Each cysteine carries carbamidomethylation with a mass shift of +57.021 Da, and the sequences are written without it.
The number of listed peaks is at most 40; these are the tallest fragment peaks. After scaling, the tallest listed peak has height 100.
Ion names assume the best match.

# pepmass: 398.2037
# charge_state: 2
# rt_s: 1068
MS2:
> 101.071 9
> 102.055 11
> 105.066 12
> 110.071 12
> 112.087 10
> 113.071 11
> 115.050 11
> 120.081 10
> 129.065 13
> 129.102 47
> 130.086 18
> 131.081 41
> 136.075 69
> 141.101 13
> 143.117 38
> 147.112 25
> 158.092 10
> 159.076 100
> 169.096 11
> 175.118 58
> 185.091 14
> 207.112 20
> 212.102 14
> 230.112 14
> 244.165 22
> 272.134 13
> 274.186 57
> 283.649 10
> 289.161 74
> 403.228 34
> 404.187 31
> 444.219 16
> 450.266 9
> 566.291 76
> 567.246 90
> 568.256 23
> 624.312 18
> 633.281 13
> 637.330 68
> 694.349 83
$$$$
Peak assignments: internal GA-CO 101.071; E immonium 102.055; R-NH3 immonium 112.087; internal GA 129.065; a2 131.081; Y immonium 136.075; y1-NH3 158.092; b2 159.076; y1 175.118; b3-H2O 212.102; b3 230.112; y2 274.186; y4^2 283.649; y3 403.228; y4 566.291; y5 637.330; y6 694.349
Likeliest peptide: TGAYEVR (99%)
Modifications: none
Elemental formula: C34H54N10O12
Error: +0.7 ppm
Share of listed intensity explained: 55%
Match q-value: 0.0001
Protein's organism: Marchantia polymorpha
Order not fixed by the main ion series: none

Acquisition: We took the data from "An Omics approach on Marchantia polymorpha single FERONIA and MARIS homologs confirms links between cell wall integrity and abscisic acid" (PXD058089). The origin of the sample is Marchantia polymorpha. Experimental condition: run type: fraction series; material: thallus with rhizoids; pooled conditions: Tak-1, Tak-2, Mpfer-1, Mpmri-1; extract: strong cation exchange fractionation; fraction: SCX fraction 7. The peptides result from digestion with trypsin. Recorded with HCD fragmentation (instrument: Q Exactive Plus).